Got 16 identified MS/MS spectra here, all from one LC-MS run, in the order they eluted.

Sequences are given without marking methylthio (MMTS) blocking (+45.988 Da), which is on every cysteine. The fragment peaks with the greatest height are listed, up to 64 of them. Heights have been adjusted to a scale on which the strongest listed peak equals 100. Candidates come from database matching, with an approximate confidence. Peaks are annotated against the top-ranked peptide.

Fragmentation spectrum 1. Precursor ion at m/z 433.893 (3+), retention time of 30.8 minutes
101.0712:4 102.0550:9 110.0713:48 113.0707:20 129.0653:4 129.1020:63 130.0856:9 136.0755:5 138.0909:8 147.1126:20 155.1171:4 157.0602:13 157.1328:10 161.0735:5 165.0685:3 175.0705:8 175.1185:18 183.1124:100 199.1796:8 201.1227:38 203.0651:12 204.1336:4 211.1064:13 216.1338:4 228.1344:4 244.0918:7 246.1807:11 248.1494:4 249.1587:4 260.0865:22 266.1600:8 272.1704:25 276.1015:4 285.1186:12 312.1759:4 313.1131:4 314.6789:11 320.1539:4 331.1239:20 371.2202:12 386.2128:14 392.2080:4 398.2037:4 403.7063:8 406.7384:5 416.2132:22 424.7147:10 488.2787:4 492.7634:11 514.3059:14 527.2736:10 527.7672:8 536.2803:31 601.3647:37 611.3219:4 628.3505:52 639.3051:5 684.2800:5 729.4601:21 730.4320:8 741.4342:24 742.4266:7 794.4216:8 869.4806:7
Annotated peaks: 175.1185 = y1 | 272.1704 = y2 | 386.2128 = y3 | 514.3059 = y4 | 628.3505 = y5 | 314.6789 = y5++ | 741.4342 = y6 | 371.2202 = y6++ | 406.7384 = y7++ | 492.7634 = y9++ | 536.2803 = y10++ | 611.3219 = y5-NH3 | 527.2736 = y10-H2O++ | 527.7672 = y10-NH3++ | 211.1064 = b2-H2O | 102.0550 = a1 | 201.1227 = a2 | 244.0918 = internal DGA | 260.0865 = internal SDG | 331.1239 = internal SDGA
Ranked matches: {"EVSDGAINKNPR": "99%"}
Molecular formula: C53H90N18O20
Residues whose order the peaks leave open: E1-V2, D4-G5

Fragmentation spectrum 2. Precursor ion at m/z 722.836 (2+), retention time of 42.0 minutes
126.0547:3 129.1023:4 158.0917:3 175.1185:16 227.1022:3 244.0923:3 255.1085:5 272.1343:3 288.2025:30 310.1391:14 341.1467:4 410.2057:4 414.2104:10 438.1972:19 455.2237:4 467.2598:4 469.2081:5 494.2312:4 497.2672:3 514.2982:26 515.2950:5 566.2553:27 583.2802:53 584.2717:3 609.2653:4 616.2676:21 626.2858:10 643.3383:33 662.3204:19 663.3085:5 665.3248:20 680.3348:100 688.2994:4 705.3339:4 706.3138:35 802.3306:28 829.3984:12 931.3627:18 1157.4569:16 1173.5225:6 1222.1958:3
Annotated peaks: 175.1185 = y1 | 288.2025 = y2 | 514.2982 = y4 | 643.3383 = y5 | 829.3984 = y7 | 1173.5225 = y11 | 665.3248 = y12++ | 272.1343 = b2 | 616.2676 = b6 | 802.3306 = b8 | 931.3627 = b9 | 1157.4569 = b11 | 158.0917 = y1-NH3 | 497.2672 = y4-NH3 | 255.1085 = b2-NH3 | 227.1022 = internal EP | 244.0923 = internal GDA
Ranked matches: {"DRATGDADEPELR": "99%"}
Molecular formula: C57H93N19O25
Residues whose order the peaks leave open: A3-D6, A7-D8, P10-E11

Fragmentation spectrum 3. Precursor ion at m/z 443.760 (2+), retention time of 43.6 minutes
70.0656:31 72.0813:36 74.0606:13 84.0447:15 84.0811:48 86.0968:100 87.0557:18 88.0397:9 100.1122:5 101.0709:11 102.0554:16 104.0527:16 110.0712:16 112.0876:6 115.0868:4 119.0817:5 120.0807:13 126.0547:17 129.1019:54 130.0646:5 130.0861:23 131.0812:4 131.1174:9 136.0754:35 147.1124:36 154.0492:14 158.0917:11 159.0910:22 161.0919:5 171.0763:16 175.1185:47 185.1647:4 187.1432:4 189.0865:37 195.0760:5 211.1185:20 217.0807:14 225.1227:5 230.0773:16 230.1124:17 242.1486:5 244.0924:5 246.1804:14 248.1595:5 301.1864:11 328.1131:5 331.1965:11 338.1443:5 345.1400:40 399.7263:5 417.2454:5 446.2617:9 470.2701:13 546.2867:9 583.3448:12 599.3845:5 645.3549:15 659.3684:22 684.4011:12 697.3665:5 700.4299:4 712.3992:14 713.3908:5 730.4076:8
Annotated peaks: 175.1185 = y1 | 417.2454 = y3 | 546.2867 = y4 | 659.3684 = y5 | 470.2701 = b4 | 712.3992 = b6 | 158.0917 = y1-NH3 | 399.7263 = y6-NH3++ | 211.1185 = b2-NH3 | 684.4011 = a6 | 84.0447 = E-H2O immonium | 86.0968 = L/I immonium | 102.0554 = E immonium | 112.0876 = R-NH3 immonium
Ranked matches: {"ARLELER": "99%"}
Molecular formula: C37H67N13O12
Residues whose order the peaks leave open: A1-R2, L5-E6

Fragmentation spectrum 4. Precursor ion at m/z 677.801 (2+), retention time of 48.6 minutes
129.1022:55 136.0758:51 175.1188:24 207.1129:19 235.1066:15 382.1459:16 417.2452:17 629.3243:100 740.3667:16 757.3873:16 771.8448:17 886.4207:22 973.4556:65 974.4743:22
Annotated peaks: 175.1188 = y1 | 417.2452 = y3 | 629.3243 = y5 | 757.3873 = y6 | 886.4207 = y7 | 973.4556 = y8 | 235.1066 = b2 | 382.1459 = b3 | 740.3667 = y6-NH3 | 207.1129 = a2 | 136.0758 = Y immonium
Ranked matches: {"YAM[Oxidation]SEQPDLER": "99%"}
Molecular formula: C56H87N15O22S
Residues whose order the peaks leave open: Y1-A2, P7-D8, L9-E10

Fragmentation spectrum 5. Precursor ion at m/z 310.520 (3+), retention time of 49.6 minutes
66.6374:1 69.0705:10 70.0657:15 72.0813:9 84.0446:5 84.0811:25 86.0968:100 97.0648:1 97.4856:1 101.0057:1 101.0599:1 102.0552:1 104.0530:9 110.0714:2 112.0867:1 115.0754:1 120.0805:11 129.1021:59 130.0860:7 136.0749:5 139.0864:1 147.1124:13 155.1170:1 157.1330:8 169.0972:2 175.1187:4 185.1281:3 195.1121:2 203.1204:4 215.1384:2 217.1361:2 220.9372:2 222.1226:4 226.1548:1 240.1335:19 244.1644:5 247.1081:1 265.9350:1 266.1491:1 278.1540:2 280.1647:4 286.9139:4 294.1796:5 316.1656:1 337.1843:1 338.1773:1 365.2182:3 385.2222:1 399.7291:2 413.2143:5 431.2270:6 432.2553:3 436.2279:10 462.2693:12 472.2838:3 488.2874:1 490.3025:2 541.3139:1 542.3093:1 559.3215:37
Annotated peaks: 147.1124 = y1 | 294.1796 = y2 | 365.2182 = y3 | 462.2693 = y4 | 559.3215 = y5 | 280.1647 = y5++ | 129.1021 = y1-H2O | 130.0860 = y1-NH3 | 399.7291 = y7-H2O++ | 215.1384 = a2 | 169.0972 = internal PA | 195.1121 = internal PP | 226.1548 = internal KP | 266.1491 = internal PPA | 316.1656 = internal PAF | 413.2143 = internal PPAF | 70.0657 = P immonium | 84.0446 = E-H2O immonium | 84.0811 = K-NH3 immonium | 86.0968 = L/I immonium | 102.0552 = E immonium | 120.0805 = F immonium
Ranked matches: {"IEKPPAFK": "90%", "KELAPPFK": "5%"}
More than one peptide fits the precursor and some of the fragments.
Molecular formula: C45H72N10O11
Residues whose order the peaks leave open: I1-K3

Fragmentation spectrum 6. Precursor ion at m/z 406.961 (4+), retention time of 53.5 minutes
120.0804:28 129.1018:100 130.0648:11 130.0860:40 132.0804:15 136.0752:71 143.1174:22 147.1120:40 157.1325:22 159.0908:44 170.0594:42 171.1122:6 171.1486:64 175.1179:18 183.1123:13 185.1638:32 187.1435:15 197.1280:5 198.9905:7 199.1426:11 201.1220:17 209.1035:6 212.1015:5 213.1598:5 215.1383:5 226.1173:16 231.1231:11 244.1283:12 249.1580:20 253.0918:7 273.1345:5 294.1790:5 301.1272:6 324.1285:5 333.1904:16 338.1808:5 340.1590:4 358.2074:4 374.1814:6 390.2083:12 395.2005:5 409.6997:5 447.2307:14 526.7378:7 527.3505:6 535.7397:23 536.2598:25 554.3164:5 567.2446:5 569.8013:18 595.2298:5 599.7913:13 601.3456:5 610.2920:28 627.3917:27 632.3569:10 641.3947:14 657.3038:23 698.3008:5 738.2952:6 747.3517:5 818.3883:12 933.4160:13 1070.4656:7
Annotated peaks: 147.1120 = y1 | 333.1904 = y2 | 447.2307 = y3 | 610.2920 = y4 | 747.3517 = y5 | 374.1814 = y5++ | 818.3883 = y6 | 409.6997 = y6++ | 933.4160 = y7 | 1070.4656 = y8 | 535.7397 = y8++ | 599.7913 = y9++ | 657.3038 = y10++ | 199.1426 = b2 | 129.1018 = y1-H2O | 130.0860 = y1-NH3 | 526.7378 = y8-H2O++ | 171.1486 = a2 | 185.1638 = internal VL-CO | 209.1035 = internal AH | 213.1598 = internal VL | 244.1283 = internal DK | 253.0918 = internal HD | 273.1345 = internal HY-CO | 301.1272 = internal HY | 324.1285 = internal HDA | 136.0752 = Y immonium | 159.0908 = W immonium
Ranked matches: {"VVLDKHDAHYNWK": "99%"}
Molecular formula: C75H109N21O20
Residues whose order the peaks leave open: none

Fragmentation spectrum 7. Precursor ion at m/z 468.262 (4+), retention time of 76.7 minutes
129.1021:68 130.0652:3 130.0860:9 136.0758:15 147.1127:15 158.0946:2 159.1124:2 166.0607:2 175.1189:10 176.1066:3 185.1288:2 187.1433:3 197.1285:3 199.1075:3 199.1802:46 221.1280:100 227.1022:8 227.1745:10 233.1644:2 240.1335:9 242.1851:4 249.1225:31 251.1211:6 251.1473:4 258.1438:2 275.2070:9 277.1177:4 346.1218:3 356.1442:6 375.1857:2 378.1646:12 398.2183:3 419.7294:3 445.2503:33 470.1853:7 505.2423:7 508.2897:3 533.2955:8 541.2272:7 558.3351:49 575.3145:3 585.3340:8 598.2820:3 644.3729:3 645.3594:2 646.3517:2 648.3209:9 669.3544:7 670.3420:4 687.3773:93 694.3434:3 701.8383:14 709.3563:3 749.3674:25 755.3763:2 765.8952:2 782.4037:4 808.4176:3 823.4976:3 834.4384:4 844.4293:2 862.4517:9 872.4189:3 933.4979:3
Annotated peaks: 147.1127 = y1 | 275.2070 = y2 | 533.2955 = y4 | 648.3209 = y5 | 749.3674 = y6 | 375.1857 = y6++ | 862.4517 = y7 | 933.4979 = y8 | 701.8383 = y12++ | 765.8952 = y13++ | 227.1745 = b2 | 823.4976 = b7 | 575.3145 = b15+++ | 129.1021 = y1-H2O | 130.0860 = y1-NH3 | 258.1438 = y4-H2O++ | 844.4293 = y7-H2O | 199.1802 = a2 | 346.1218 = internal TDE | 356.1442 = internal PEE | 470.1853 = internal PEEN | 541.2272 = internal PEENA
Ranked matches: {"LILKPEENALTDEEKK": "90%"}
Molecular formula: C82H140N20O29
Residues whose order the peaks leave open: P5-E7

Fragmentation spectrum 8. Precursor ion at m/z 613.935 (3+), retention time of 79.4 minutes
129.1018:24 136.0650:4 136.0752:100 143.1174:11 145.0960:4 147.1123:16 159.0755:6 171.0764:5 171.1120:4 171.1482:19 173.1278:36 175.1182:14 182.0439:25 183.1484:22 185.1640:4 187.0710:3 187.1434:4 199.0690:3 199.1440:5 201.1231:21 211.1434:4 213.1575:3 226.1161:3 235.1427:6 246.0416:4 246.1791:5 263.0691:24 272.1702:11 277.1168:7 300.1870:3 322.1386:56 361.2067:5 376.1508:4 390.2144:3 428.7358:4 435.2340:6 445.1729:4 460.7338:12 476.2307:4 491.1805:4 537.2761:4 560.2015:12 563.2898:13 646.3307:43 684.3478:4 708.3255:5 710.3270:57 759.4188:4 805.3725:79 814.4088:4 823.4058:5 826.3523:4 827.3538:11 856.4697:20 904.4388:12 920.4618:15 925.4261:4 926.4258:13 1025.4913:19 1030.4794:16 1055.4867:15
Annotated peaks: 175.1182 = y1 | 272.1702 = y2 | 435.2340 = y3 | 563.2898 = y4 | 710.3270 = y5 | 823.4058 = y6 | 920.4618 = y7 | 460.7338 = y7++ | 263.0691 = b2 | 376.1508 = b3 | 491.1805 = b4 | 646.3307 = y5-CH4SO | 856.4697 = y7-CH4SO | 428.7358 = y7-CH4SO++ | 199.0690 = b2-CH4SO | 136.0752 = Y immonium
Ranked matches: {"DM[Oxidation]IDEEGNPIM[Oxidation]QYPR": "99%"}
Molecular formula: C76H118N20O29S2
Residues whose order the peaks leave open: D1-M2, E5-N8

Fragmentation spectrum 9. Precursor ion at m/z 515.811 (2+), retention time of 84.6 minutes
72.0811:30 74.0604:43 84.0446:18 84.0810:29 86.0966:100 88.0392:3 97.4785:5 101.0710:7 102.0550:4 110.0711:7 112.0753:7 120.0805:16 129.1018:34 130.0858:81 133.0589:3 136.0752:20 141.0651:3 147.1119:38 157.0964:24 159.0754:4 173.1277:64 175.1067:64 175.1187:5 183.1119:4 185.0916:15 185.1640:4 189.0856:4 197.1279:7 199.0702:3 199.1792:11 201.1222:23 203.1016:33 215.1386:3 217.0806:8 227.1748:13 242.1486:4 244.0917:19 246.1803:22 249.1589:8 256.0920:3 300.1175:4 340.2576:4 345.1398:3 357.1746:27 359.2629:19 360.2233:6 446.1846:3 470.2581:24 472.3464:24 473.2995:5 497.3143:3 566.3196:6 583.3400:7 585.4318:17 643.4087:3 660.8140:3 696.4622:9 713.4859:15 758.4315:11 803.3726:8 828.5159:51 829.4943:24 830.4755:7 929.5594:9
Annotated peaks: 147.1119 = y1 | 246.1803 = y2 | 359.2629 = y3 | 472.3464 = y4 | 585.4318 = y5 | 713.4859 = y6 | 828.5159 = y7 | 929.5594 = y8 | 203.1016 = b2 | 446.1846 = b4 | 129.1018 = y1-H2O | 130.0858 = y1-NH3 | 696.4622 = y6-NH3 | 185.0916 = b2-H2O | 300.1175 = b3-H2O | 74.0604 = a1 | 175.1067 = a2 | 189.0856 = internal TD-CO | 199.0702 = internal TD-H2O | 199.1792 = internal IL-CO | 217.0806 = internal TD | 227.1748 = internal IL | 242.1486 = internal QI | 244.0917 = internal DQ | 340.2576 = internal ILL | 345.1398 = internal TDQ | 357.1746 = internal DQI | 470.2581 = internal DQIL | 72.0811 = V immonium | 84.0446 = Q-NH3 immonium | 84.0810 = K-NH3 immonium | 86.0966 = L/I immonium | 88.0392 = D immonium | 101.0710 = Q immonium
Ranked matches: {"TTDQILLVK": "99%"}
Molecular formula: C46H83N11O15
Residues whose order the peaks leave open: none

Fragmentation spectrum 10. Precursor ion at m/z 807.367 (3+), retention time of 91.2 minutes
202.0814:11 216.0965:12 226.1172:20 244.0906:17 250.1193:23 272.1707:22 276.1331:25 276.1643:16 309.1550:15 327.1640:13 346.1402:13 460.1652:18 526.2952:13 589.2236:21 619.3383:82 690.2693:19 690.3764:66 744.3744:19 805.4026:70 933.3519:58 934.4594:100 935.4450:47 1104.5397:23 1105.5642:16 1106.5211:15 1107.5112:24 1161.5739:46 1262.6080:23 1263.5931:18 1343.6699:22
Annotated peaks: 619.3383 = y7 | 690.3764 = y8 | 805.4026 = y9 | 934.4594 = y10 | 1104.5397 = y12 | 1161.5739 = y13 | 1262.6080 = y14 | 744.3744 = y16++ | 346.1402 = b3 | 589.2236 = b5 | 690.2693 = b6 | 933.3519 = b8 | 202.0814 = internal GGS | 216.0965 = internal TN | 226.1172 = internal PQ | 244.0906 = internal QD | 276.1331 = internal FQ | 309.1550 = internal PQT-H2O | 327.1640 = internal PQT | 460.1652 = internal DTNE
Ranked matches: {"[Gln->pyro-Glu]-QSFQDTNEPQTGGIEDAGGSGTIK": "90%"}
Molecular formula: C100H154N28O42
Residues whose order the peaks leave open: Q1-F3, Q4-D5, N7-E8, P9-Q10, G13-I14, G18-K24

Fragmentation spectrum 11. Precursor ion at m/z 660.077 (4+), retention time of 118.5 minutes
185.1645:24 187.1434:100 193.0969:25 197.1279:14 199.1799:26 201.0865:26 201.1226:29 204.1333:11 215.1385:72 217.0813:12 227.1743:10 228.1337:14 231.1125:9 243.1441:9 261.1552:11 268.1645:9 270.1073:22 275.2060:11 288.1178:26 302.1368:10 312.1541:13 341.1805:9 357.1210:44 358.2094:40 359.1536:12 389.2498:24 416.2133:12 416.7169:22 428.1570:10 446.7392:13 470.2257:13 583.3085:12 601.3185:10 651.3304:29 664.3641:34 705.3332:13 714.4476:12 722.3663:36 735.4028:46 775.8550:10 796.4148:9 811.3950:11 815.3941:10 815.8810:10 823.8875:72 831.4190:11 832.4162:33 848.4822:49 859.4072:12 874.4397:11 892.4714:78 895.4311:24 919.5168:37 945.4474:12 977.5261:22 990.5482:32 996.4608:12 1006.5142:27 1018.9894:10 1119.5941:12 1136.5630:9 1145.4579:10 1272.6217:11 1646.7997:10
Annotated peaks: 275.2060 = y2 | 389.2498 = y3 | 651.3304 = y5 | 722.3663 = y6 | 892.4714 = y8 | 446.7392 = y8++ | 1006.5142 = y9 | 1272.6217 = y11 | 823.8875 = y14++ | 859.4072 = y15++ | 945.4474 = y17++ | 1018.9894 = y18++ | 215.1385 = b2 | 601.3185 = b6 | 705.3332 = y6-NH3 | 197.1279 = b2-H2O | 268.1645 = b3-H2O | 583.3085 = b6-H2O | 831.4190 = b8-H2O | 187.1434 = a2 | 201.0865 = internal AE | 217.0813 = internal ES | 228.1337 = internal IN | 243.1441 = internal NK | 270.1073 = internal AES-H2O | 288.1178 = internal AES | 341.1805 = internal TAAP
Ranked matches: {"ITAESVFTAAPYNHENGIACINKK": "99%"}
Molecular formula: C115H181N31O36S2
Residues whose order the peaks leave open: I1-T2, A3-V6, T8-A9, P11-N13, H14-E15, G17-I18, C20-I21
Probable second peptide in the scan: LSEAALAFEAAVK [z=2] - 201.1226 = b2 | 664.3641 = y6 | 735.4028 = y7 | 848.4822 = y8 | 919.5168 = y9 | 1119.5941 = y11

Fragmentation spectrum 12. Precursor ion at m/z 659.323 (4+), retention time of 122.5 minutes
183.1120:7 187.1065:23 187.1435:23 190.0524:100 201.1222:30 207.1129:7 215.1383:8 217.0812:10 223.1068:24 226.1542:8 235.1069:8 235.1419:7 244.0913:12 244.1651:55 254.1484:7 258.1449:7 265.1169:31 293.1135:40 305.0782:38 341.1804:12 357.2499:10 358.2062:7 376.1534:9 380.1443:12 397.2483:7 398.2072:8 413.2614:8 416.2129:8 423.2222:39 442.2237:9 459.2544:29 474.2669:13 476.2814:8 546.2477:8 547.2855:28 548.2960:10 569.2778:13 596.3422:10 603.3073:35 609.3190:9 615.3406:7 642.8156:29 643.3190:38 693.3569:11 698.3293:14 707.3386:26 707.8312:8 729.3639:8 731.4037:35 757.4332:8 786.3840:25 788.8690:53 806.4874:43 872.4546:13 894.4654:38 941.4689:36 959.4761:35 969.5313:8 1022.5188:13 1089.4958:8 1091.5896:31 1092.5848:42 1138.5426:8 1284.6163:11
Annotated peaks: 474.2669 = y4 | 603.3073 = y5 | 731.4037 = y6 | 894.4654 = y7 | 1022.5188 = y8 | 569.2778 = y9++ | 1284.6163 = y10 | 642.8156 = y10++ | 707.3386 = y11++ | 788.8690 = y12++ | 547.2855 = b5 | 757.4332 = b7 | 872.4546 = b8 | 959.4761 = b9 | 698.3293 = y11-H2O++ | 941.4689 = b9-H2O | 423.2222 = internal PPID | 609.3190 = internal PPIDSV | 643.3190 = y10++ isotope
Ranked matches: {"GTYKPPIDSVYEFDQYKEAIDR": "99%"}
Molecular formula: C120H176N28O39
Residues whose order the peaks leave open: G1-P5, P6-I7, A19-R22

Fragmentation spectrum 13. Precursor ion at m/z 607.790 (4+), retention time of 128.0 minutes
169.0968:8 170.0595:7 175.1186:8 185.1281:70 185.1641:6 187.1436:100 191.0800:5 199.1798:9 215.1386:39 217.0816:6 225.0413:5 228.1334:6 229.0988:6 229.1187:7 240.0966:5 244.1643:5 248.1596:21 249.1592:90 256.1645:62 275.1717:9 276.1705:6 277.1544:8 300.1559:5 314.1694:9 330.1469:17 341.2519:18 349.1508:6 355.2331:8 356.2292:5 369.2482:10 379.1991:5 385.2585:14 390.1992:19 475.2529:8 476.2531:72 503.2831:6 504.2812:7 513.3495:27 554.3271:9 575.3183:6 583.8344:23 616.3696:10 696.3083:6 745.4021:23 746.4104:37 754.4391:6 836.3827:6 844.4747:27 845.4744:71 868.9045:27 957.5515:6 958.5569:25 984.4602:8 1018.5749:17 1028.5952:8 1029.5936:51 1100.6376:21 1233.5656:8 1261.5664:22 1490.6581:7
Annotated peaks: 248.1596 = y2 | 379.1991 = y3 | 476.2531 = y4 | 575.3183 = y5 | 868.9045 = y15++ | 277.1544 = b2 | 249.1592 = a2
Ranked matches: {"LYWGTAPTGRPHCGYFVPMTK": "90%"}
Molecular formula: C112H162N28O27S3
Residues whose order the peaks leave open: L1-Y2, W3-A6, P7-F16, T20-K21

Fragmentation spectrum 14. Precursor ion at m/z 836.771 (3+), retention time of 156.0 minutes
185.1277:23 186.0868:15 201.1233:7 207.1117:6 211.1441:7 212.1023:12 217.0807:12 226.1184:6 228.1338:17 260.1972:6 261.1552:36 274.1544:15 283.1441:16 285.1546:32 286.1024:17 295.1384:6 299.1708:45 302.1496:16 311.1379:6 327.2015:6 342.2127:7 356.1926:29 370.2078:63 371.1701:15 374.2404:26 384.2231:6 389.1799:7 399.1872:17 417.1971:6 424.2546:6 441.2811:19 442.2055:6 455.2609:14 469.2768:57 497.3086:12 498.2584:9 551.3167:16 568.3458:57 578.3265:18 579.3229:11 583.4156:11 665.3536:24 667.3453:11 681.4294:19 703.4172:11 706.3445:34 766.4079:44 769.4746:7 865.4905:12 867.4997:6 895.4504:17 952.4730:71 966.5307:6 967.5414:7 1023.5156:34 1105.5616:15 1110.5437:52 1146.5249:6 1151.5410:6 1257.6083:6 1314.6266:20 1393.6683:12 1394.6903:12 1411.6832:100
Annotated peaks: 261.1552 = y2 | 374.2404 = y3 | 578.3265 = y5 | 665.3536 = y6 | 766.4079 = y7 | 895.4504 = y8 | 952.4730 = y9 | 1023.5156 = y10 | 1110.5437 = y11 | 1257.6083 = y12 | 1314.6266 = y13 | 1411.6832 = y14 | 706.3445 = y14++ | 1105.5616 = y22++ | 185.1277 = b2 | 299.1708 = b3 | 370.2078 = b4 | 469.2768 = b5 | 568.3458 = b6 | 681.4294 = b7 | 1393.6683 = y14-H2O | 551.3167 = b6-NH3 | 966.5307 = b10-H2O | 342.2127 = a4 | 441.2811 = a5 | 186.0868 = internal NA | 201.1233 = internal IS | 211.1441 = internal LP | 217.0807 = internal SE | 228.1338 = internal IN | 285.1546 = internal NAV | 302.1496 = internal PGF | 384.2231 = internal NAVV | 389.1799 = internal PGFS | 417.1971 = internal ISES | 967.5414 = b10-H2O isotope
Ranked matches: {"AINAVVISESLPGFSAGETSGFLNK": "99%"}
Molecular formula: C112H178N28O37
Residues whose order the peaks leave open: A1-I2, S8-L11, G21-F22, N24-K25

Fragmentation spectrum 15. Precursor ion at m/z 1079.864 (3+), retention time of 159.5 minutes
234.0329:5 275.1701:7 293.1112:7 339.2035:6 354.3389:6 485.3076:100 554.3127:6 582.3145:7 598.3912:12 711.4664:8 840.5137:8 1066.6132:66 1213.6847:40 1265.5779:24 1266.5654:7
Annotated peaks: 275.1701 = y2 | 485.3076 = y4 | 598.3912 = y5 | 711.4664 = y6 | 840.5137 = y7 | 1066.6132 = y9 | 1213.6847 = y10 | 1265.5779 = b11 | 293.1112 = internal YE | 339.2035 = internal PIQ | 582.3145 = internal PEELL
Ranked matches: {"ATYESEVEKLDWEDESIFPEELLPIQK": "90%"}
Molecular formula: C147H221N31O51
Residues whose order the peaks leave open: A1-D11, W12-I17, P19-E20, P24-I25, Q26-K27

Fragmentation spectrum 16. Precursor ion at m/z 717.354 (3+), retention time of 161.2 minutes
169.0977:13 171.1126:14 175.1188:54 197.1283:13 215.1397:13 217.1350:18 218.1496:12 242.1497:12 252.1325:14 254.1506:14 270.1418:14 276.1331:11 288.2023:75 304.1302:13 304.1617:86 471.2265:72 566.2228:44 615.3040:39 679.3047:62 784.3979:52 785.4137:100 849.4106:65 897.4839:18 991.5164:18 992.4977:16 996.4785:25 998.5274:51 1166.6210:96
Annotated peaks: 175.1188 = y1 | 304.1617 = y2 | 566.2228 = y4 | 679.3047 = y5 | 849.4106 = y7 | 996.4785 = y8 | 171.1126 = b2 | 991.5164 = b10 | 615.3040 = y5-CH4SO | 785.4137 = y7-CH4SO
Ranked matches: {"LGITGTYLGDYFGILM[Oxidation]DER": "90%"}
Molecular formula: C97H148N22O31S
Residues whose order the peaks leave open: L1-G2, I3-D10, G13-I14, M16-D17

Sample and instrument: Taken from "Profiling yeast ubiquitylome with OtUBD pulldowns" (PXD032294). Source species: Saccharomyces cerevisiae. Experimental condition: material: whole cell lysate, affinity pulldown eluate; medium: YPD; time: mid-exponential phase. The peptides result from digestion with trypsin. The instrument in this experiment was Q Exactive.